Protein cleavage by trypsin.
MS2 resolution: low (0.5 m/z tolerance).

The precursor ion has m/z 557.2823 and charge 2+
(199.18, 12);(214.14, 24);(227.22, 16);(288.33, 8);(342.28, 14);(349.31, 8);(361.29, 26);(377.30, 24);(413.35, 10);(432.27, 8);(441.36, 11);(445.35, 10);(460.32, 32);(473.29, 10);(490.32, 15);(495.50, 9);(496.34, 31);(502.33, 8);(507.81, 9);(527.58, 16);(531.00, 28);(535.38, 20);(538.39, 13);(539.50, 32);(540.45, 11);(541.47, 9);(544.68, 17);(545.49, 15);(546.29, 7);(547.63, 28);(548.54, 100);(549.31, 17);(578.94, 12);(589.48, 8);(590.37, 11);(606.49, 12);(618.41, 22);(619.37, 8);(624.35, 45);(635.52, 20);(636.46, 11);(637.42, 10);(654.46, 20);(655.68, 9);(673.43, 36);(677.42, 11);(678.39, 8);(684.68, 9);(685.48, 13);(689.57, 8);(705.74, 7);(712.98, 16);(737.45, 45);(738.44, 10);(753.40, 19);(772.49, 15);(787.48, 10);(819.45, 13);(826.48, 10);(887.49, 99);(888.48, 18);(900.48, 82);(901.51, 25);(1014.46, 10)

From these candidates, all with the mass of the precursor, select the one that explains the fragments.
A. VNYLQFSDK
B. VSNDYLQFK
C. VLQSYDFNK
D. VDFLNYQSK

A fits best.

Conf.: 99%
Peak labels:
496.34  y4
624.35  y5 +Q
737.45  y6 +L
900.48  y7 +Y
1014.46  y8 +N
507.81  y8^2
214.14  b2 +VN
377.30  b3 +Y
490.32  b4 +L
618.41  b5 +Q
473.29  b4-NH3
548.54  prec-H2O^2
619.37  b5 M+1
738.44  y6 M+1
901.51  y7 M+1